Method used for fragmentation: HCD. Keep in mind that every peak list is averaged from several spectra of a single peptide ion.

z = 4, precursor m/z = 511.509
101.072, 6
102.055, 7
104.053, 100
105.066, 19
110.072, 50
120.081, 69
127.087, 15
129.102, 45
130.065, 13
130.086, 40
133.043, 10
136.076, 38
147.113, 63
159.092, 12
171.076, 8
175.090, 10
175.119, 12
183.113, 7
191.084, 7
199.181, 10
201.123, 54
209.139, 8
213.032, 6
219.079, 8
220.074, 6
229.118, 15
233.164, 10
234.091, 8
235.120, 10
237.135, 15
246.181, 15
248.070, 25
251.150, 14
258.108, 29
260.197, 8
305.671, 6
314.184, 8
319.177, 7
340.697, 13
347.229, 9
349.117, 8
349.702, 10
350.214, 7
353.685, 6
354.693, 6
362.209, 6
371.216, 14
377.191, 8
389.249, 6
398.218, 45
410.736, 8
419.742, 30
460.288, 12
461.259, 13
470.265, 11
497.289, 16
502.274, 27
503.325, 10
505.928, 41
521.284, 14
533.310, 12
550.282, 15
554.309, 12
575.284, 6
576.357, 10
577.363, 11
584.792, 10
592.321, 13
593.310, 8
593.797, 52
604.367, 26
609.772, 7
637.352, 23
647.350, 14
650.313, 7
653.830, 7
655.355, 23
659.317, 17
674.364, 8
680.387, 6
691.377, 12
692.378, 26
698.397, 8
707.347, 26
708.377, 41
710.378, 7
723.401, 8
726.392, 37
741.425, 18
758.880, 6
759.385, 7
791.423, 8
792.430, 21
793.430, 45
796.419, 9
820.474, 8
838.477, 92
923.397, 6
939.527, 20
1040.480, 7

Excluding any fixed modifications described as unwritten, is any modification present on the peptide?
Yes, it is modified: carbamidomethylation on C10.

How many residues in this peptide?
A total of 19 residues.

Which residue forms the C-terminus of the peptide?
Lysine [K].

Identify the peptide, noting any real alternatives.
FLHVGTAMSC(cam)TPHTGSLVK, 99%

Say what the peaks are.
104.053: imm. M
110.072: imm. H
120.081: imm. F
129.102: y1-H2O
130.086: y1-NH3
133.043: imm. C(cam)
147.113: y1
183.113: internal SL-H2O
191.084: internal MS-CO
201.123: internal SL
209.139: internal HV-CO
219.079: internal MS
220.074: internal SC(cam)-CO
233.164: a2
235.120: internal PH
237.135: internal HV
246.181: y2
248.070: internal SC(cam)
251.150: internal LH
319.177: b6-H2O(2+)
349.117: internal SC(cam)T
350.214: internal LHV
354.693: b7-H2O(2+)
362.209: y7-H2O(2+)
371.216: y7(2+)
398.218: b3
410.736: y8-H2O(2+)
419.742: y8(2+)
461.259: y9-H2O(2+)
470.265: y9(2+)
497.289: b4
550.282: y10(2+)
554.309: b5
584.792: y11-H2O(2+)
593.310: internal PHTGSL
593.797: y11(2+)
604.367: y6
650.313: y12-H2O(2+)
655.355: b6
659.317: y12(2+)
698.397: a7
708.377: b7-H2O
726.392: b7
741.425: y7
820.474: y8-H2O
838.477: y8
939.527: y9

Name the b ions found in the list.
b3, b4, b5, b6 and b7.

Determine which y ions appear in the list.
y1, y2, y6, y7, y8, y9, y10, y11 and y12.

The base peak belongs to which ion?
You are looking at imm. M at m/z 104.053, which corresponds to the immonium ion of methionine.